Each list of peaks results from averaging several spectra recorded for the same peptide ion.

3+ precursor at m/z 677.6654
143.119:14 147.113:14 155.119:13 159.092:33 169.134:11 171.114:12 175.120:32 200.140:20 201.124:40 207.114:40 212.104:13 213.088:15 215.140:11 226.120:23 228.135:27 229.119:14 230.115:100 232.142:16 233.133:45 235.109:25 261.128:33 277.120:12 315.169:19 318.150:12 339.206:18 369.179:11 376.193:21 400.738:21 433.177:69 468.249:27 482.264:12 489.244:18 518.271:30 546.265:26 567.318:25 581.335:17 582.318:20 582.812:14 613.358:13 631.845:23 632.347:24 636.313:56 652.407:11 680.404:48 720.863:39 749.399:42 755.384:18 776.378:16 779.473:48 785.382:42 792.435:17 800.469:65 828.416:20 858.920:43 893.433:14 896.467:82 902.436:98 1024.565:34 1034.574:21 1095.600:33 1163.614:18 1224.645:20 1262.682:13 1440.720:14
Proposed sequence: GGISFESEEAKFIFNAER - 99%
Molecular formula: C91H135N23O30 | Intensity explained: 36% | Order not shown by the fragments: G1-I3, S7-E8, N15-E17
Ions assigned: 175.12 y1, 489.24 y4, 636.31 y5, 749.40 y6, 896.47 y7, 1024.57 y8, 1095.60 y9, 1224.65 y10, 1440.72 y12, 720.86 y12 2+, 785.38 y13 2+, 858.92 y14 2+, 902.44 y15 2+, 228.14 b3, 315.17 b4, 776.38 y13-H2O 2+, 893.43 y15-H2O 2+, 200.14 a3

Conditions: The sample originates from Escherichia coli. MS2 fragmentation method: HCD.